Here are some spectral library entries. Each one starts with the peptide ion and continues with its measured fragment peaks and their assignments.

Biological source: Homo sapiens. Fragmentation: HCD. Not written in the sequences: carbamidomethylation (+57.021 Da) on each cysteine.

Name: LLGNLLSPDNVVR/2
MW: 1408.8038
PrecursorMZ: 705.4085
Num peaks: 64
110.072 5
120.081 3
129.102 3
136.076 2
172.072 9 GN internal
175.119 9 y1+
183.113 2
183.149 2
199.180 45 a2+
200.138 4 NL-CO internal
227.175 27 b2+
228.134 4 NL internal
240.134 3
257.160 4 y2-NH3+
267.243 3
274.187 3 y2+
279.170 4
284.197 5 b3+
285.156 25 LGN internal
295.236 4
296.198 2
327.129 2 PDN internal
341.219 1 NLL internal
350.192 2 y6++
353.218 18
370.244 10 a4+
381.213 15 b4-NH3+
398.240 26 b4+
408.224 1
409.216 2
426.192 1
438.308 2
466.303 17
467.317 3
468.248 2
470.272 1 y4-NH3+
483.328 12 a5+
487.299 19 y4+
494.297 15 b5-NH3+
511.324 13 b5+
533.303 2
579.386 6
585.297 1 y5-NH3+
598.355 2
602.325 2 y5+
607.384 3 b6-NH3+
627.351 3
653.862 2
666.419 2
682.350 3 y6-NH3+
699.378 52 y6+
768.395 2 y7-H2O+
769.391 2
786.409 100 y7+
881.482 2 y8-H2O+
899.493 83 y8+
909.479 3
1012.579 18 y9+
1126.619 6 y10+
1127.639 3
1166.626 4 y11-NH3+
1183.643 40 y11+
1279.706 2 y12-NH3+
1296.718 2 y12+
How sure: almost certain, 99%

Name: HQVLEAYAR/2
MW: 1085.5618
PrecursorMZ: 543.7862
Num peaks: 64
110.071 87 immonium H
120.081 2
129.066 1
129.102 14
130.086 2
131.118 1
131.252 1
136.076 9 immonium Y
138.066 4
147.112 3
155.092 30
158.092 3 y1-NH3+
175.118 23 y1+
176.987 2
182.128 4
183.112 6
195.741 2
200.139 2
201.123 5
206.076 2
209.092 3
210.429 2
213.992 3
217.708 2
217.863 2
220.119 3
221.103 13
225.121 2 LE-H2O internal
226.117 3
229.117 2
232.182 2
242.149 4
243.132 2 LE internal
246.155 3 y2+
248.113 14 b2-H2O+
249.097 49 b2-NH3+
255.018 2
257.099 25
259.588 2
266.124 38 b2+
302.161 4
314.170 4 LEA internal
329.173 3
330.154 17
347.182 16 b3-H2O+
365.192 5 b3+
392.190 4 y3-NH3+
409.218 3 y3+
432.918 2
463.222 3
466.252 12 y8-H2O++
480.255 43 y4+
496.992 3
526.267 32
609.295 20 y5+
645.348 4
704.355 3
714.360 2
722.379 56 y6+
821.447 100 y7+
845.439 5
931.496 13 y8-H2O+
932.480 22 y8-NH3+
949.506 51 y8+
How sure: almost certain, 99%